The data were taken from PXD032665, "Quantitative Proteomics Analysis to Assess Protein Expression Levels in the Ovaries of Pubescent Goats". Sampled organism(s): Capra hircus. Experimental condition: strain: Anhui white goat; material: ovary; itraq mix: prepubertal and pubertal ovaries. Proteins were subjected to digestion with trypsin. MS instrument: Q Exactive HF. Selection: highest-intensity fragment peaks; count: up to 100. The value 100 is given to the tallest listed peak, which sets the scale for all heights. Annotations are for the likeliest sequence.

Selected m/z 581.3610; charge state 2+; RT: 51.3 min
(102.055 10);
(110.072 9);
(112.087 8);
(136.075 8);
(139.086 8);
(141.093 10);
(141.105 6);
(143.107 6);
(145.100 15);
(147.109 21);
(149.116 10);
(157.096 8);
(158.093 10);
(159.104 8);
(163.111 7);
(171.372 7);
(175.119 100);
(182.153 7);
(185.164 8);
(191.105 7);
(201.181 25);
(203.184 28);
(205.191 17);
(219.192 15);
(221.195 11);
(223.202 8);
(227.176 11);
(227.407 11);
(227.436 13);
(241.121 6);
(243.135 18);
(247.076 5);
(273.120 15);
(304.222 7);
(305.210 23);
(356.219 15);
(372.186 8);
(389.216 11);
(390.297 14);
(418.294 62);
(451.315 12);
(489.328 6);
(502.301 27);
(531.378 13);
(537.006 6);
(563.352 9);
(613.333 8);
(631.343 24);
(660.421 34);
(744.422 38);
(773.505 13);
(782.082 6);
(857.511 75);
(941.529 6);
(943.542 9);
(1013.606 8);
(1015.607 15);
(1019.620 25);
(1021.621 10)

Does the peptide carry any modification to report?
Yep: an iTRAQ 8-plex tag on the N-terminus.

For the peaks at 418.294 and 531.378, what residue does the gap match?
A residue mass of 113.084, that of leucine or isoleucine (L/I), matches the observed gap of 113.084.

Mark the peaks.
y1 = 175.119; y3 = 389.216; y4 = 502.301; y5 = 631.343; y6 = 744.422; b1 = 418.294; b2 = 531.378; b3 = 660.421; b4 = 773.505; y1-NH3 = 158.093; y2-NH3 = 273.120; y3-NH3 = 372.186; y4-NH3 2+ = 243.135; y5-H2O = 613.333; a1 = 390.297; internal IEL = 356.219; Imm-E = 102.055; Imm-R-NH3 = 112.087; tag ion = 305.210

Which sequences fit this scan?
(+304.21)-LIELVDR (confidence 0.95)

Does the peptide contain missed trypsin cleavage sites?
The peptide contains none.

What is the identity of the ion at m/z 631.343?
m/z 631.343: y5, the last 5 residues (ELVDR), charge 1+.

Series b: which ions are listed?
b1, b2, b3 and b4.